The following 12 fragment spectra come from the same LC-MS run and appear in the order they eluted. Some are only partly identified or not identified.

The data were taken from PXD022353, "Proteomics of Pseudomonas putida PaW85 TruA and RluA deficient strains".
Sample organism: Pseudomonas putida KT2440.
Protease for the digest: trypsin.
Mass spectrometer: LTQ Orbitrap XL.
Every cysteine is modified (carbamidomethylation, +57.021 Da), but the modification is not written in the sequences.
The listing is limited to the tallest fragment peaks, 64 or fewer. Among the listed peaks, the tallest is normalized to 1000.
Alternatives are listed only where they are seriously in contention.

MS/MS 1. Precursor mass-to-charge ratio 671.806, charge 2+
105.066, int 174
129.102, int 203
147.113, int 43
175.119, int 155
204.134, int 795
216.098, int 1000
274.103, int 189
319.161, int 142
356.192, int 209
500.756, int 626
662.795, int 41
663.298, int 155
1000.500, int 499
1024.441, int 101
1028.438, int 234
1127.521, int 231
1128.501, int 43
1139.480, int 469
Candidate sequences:
- SQVTCRYEDGK, 0.99
PTMs: only the fixed ones
Molecular formula: C54H87N17O21S
Bond coverage: 5 of 10
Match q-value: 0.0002
Source protein: S-adenosylmethionine synthase (metK, A0A9X8EH92)
Ions assigned:
216.098 → b2
204.134 → y2
1139.480 → b9
1028.438 → y8
1127.521 → y9
129.102 → y1-H2O
663.298 → precursor-NH3++
319.161 → y3
1024.441 → b8
147.113 → y1
662.795 → precursor-H2O++

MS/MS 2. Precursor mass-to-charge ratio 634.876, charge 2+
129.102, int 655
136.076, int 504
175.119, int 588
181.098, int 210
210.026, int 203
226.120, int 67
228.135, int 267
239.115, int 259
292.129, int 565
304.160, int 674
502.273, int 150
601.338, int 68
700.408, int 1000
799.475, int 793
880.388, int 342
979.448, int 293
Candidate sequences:
- GGINKVVVQQAR, 0.99
PTMs: none
Molecular formula: C54H97N19O16
Bond coverage: 6 of 11
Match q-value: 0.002
Source protein: Cointegrate resolution protein T Tn4652 (tnpT-II, Q88HW4)
Ions assigned:
700.408 → y6
799.475 → y7
175.119 → y1
228.135 → b3
502.273 → y4
601.338 → y5

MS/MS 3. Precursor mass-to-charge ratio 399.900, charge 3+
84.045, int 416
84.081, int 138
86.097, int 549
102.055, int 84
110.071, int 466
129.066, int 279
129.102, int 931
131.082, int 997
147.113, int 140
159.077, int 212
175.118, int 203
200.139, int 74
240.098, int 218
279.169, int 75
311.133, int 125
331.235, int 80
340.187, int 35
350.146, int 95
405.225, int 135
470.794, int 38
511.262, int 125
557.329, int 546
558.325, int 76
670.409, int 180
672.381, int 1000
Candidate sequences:
- EQAAKLPELAK, 0.99
PTMs: none
Molecular formula: C53H92N14O17
Bond coverage: 5 of 10
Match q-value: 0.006
Source protein: Adenylosuccinate lyase (purB, Q88FR7)
Ions assigned:
129.102 → y1-H2O
86.097 → immonium L/I
557.329 → y5
84.045 → immonium E-H2O
240.098 → b2-H2O
670.409 → y6
147.113 → y1
84.081 → immonium K-NH3
311.133 → b3-H2O
102.055 → a1
331.235 → y3
279.169 → y5++
200.139 → y2-H2O
470.794 → y9++
340.187 → internal-LPE

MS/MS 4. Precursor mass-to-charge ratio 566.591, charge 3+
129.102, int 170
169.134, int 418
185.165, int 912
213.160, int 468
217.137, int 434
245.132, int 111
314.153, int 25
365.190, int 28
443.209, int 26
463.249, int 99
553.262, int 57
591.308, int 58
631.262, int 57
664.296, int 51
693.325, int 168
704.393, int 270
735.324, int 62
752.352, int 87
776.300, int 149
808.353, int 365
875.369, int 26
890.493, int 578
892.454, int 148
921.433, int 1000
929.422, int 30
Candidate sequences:
- ATHYMGDVAAQYADGK, 0.90
PTMs: none
Molecular formula: C73H108N20O25S
Bond coverage: 4 of 15
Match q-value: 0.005
Source protein: Biosynthetic arginine decarboxylase (speA, Q88QC7)
Ions assigned:
129.102 → y1-H2O
776.300 → b7
752.352 → y7
735.324 → y7-NH3
553.262 → y5
664.296 → y6-NH3
875.369 → b8

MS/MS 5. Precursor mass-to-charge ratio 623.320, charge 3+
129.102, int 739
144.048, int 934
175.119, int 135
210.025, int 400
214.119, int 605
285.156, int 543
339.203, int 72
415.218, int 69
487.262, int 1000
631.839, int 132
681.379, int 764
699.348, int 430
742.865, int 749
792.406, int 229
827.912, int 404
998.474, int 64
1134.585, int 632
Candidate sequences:
- VNAVSPGWIDARDPSQR, 0.90
PTMs: none
Molecular formula: C80H126N26O26
Bond coverage: 7 of 16
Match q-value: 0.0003
Source protein: Enzyme (PP_2002, Q88LD3)
Ions assigned:
487.262 → y4
742.865 → y13++
214.119 → b2
285.156 → b3
699.348 → y12++
827.912 → y15++
792.406 → y14++
175.119 → y1
415.218 → y7++

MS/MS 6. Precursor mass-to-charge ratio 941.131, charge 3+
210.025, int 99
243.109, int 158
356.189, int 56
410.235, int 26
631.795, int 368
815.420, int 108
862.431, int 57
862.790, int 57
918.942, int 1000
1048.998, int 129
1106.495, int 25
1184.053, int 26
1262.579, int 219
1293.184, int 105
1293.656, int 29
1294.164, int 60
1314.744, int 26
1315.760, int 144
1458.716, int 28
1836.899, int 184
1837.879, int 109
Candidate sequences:
- GNALVGVNPYPPTMIGYNTHNQNPPR, 0.60
Ions assigned:
918.942 → y16++
1836.899 → y16
243.109 → b3
1048.998 → b20++
862.431 → y7
356.189 → b4
1184.053 → y21++

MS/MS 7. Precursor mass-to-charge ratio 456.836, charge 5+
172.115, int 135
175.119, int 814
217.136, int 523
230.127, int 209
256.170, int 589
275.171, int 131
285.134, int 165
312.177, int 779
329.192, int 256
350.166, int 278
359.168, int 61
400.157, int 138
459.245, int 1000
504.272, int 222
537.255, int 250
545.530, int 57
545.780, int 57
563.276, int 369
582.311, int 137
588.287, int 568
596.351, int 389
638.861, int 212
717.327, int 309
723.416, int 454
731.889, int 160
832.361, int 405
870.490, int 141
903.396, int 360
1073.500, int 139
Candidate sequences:
- TARPLGLDFHVGLADEEFHR, 0.99
PTMs: none
Molecular formula: C102H154N30O30
Bond coverage: 10 of 19
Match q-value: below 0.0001
Source protein: Carboxylesterase (estC, Q88NS7)
Ions assigned:
459.245 → y3
175.119 → y1
312.177 → y2
588.287 → y4
832.361 → y6
596.351 → b6
903.396 → y7
717.327 → y5
350.166 → y5-H2O++
329.192 → b3
537.255 → y9++
230.127 → y3++
285.134 → internal-FH
1073.500 → y9
359.168 → y5++

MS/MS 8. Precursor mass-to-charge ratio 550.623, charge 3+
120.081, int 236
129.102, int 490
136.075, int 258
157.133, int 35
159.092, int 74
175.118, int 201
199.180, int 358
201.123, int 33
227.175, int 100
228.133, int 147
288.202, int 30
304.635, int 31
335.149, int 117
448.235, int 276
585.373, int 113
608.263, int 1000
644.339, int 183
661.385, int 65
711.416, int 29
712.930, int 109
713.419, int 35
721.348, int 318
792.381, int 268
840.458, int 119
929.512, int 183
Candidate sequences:
- KLGVMDLTAICLCR, 0.99
PTMs: only the fixed ones
Molecular formula: C69H124N20O20S3
Bond coverage: 7 of 13
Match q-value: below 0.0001
Source protein: Uridylate kinase (pyrH, Q88MH8)
Ions assigned:
608.263 → y4
721.348 → y5
448.235 → y3
792.381 → y6
175.118 → y1
929.512 → b9
644.339 → b6
840.458 → b8-H2O
335.149 → y2
304.635 → y4++

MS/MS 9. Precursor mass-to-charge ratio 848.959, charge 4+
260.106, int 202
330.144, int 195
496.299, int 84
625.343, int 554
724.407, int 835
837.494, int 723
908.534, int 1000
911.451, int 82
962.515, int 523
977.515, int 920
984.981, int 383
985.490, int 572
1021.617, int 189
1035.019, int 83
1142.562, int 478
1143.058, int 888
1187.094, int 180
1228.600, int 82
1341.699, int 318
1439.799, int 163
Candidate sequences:
- KAGPALAAGCTMVLKPASQTPYSALALVELAHR, 0.90
PTMs: only the fixed ones
Molecular formula: C150H250N42O43S2
Bond coverage: 10 of 32
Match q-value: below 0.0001
Source protein: Glutarate-semialdehyde dehydrogenase (davD, Q88RC0)
Ions assigned:
908.534 → y8
977.515 → b20++
1143.058 → b23-NH3++ iso1
724.407 → y6
837.494 → y7
625.343 → y5
962.515 → y18++
1142.562 → b23-NH3++
1341.699 → b14
1021.617 → y9
1439.799 → y13
496.299 → y4
1228.600 → b13

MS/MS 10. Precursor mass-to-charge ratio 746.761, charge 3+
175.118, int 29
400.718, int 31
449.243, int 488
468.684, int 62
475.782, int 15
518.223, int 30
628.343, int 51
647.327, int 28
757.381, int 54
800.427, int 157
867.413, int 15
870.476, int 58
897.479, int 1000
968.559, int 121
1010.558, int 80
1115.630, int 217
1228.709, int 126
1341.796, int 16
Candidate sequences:
- KLMPQALSVFILPPSQEALR, 0.90
PTMs: none
Molecular formula: C103H172N26O27S
Bond coverage: 6 of 19
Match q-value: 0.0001
Source protein: Guanylate kinase (gmk, Q88C87)
Ions assigned:
897.479 → y8
449.243 → y8++
1115.630 → b10
800.427 → y7
1228.709 → b11
968.559 → b9
1010.558 → y9
400.718 → y7++
175.118 → y1
1341.796 → b12
475.782 → b9-H2O++

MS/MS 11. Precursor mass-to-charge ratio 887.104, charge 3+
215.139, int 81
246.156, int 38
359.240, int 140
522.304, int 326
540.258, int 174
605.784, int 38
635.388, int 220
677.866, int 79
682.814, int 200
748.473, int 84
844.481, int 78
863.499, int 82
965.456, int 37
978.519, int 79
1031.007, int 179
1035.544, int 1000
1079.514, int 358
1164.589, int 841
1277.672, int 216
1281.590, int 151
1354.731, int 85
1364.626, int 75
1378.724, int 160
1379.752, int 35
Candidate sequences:
- ISDQLHEAANMATLEGDDILYIAR, 0.99
PTMs: none
Molecular formula: C114H183N31O40S
Bond coverage: 13 of 23
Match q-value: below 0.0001
Ions assigned:
1035.544 → y9
1164.589 → y10
1079.514 → b10
522.304 → y4
635.388 → y5
1277.672 → y11
682.814 → b13-H2O++
540.258 → b10++
1378.724 → y12
1281.590 → b12
359.240 → y3
748.473 → y6
863.499 → y7
215.139 → internal-TL
978.519 → y8
1364.626 → b13-H2O
605.784 → b11++
246.156 → y2

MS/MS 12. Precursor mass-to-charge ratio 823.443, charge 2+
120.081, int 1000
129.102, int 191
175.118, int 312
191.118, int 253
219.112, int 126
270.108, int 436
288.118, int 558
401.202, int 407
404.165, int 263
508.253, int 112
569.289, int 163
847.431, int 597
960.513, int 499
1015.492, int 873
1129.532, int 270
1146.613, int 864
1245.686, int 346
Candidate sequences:
- DTALVSVIGLEEIMR, 0.90
PTMs: none
Molecular formula: C71H124N18O24S
Bond coverage: 6 of 14
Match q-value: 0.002
Source protein: Amino acid ABC transporter, permease protein (PP_0281, Q88R53)
Ions assigned:
1146.613 → y10
847.431 → y7
288.118 → b3
960.513 → y8
270.108 → b3-H2O
401.202 → b4
1245.686 → y11
175.118 → y1
569.289 → b6-H2O